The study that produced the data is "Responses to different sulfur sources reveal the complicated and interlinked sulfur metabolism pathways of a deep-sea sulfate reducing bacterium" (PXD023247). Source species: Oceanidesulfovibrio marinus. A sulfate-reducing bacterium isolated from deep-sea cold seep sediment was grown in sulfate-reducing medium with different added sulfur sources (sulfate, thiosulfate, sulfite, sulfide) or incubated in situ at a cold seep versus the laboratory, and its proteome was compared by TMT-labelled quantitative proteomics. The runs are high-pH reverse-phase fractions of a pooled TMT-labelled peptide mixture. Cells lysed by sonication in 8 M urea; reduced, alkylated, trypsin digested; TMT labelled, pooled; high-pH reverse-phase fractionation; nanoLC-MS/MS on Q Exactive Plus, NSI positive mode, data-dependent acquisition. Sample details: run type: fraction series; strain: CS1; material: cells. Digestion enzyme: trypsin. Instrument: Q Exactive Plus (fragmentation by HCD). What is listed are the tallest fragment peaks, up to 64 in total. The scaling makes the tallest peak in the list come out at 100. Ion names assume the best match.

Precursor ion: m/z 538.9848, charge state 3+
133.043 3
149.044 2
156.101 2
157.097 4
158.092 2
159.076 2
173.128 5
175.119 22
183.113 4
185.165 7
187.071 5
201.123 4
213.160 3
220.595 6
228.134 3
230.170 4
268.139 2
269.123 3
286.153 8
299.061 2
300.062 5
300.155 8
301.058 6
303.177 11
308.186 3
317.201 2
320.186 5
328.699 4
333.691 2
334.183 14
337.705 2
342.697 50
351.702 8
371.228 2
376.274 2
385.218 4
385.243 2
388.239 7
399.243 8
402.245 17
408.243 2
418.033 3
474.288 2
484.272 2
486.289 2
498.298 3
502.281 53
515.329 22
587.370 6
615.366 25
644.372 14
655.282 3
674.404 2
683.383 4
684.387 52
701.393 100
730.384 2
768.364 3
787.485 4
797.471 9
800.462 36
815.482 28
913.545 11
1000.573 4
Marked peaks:
y1: 175.119
y2: 303.177
y3: 402.245
y4: 515.329
y5: 644.372
y6: 701.393
y7: 800.462
y8: 913.545
y9: 1000.573
b1: 317.201
b2: 388.239
b3: 502.281
b4: 615.366
b6: 815.482
y1-NH3: 158.092
y2-NH3: 286.153
y3-NH3: 385.218
y4-NH3: 498.298
y6-H2O: 683.383
b3-H2O: 484.272
b5-H2O: 684.387
b6-H2O: 797.471
a3: 474.288
a4: 587.370
a6: 787.485
internal VG: 157.097
internal GE-CO: 159.076
internal IS-CO: 173.128
internal IS-H2O: 183.113
internal LV-CO: 185.165
internal GE: 187.071
internal IS: 201.123
internal LV: 213.160
internal NI: 228.134
internal GEL: 300.155
cleaved tag: 230.170
Proposed peptides:
1. [+229.1629]-SANISLVGELVQR (confidence 99%)
Precursor mass error: +1.4 ppm | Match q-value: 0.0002 | Protein: DNA-directed RNA polymerase subunit alpha (rpoA, A0A6P1ZEJ3) | Residues: 282-294 | Organism: Oceanidesulfovibrio marinus | Measured neutral mass: 1613.933 Da | Order not fixed by the main ion series: none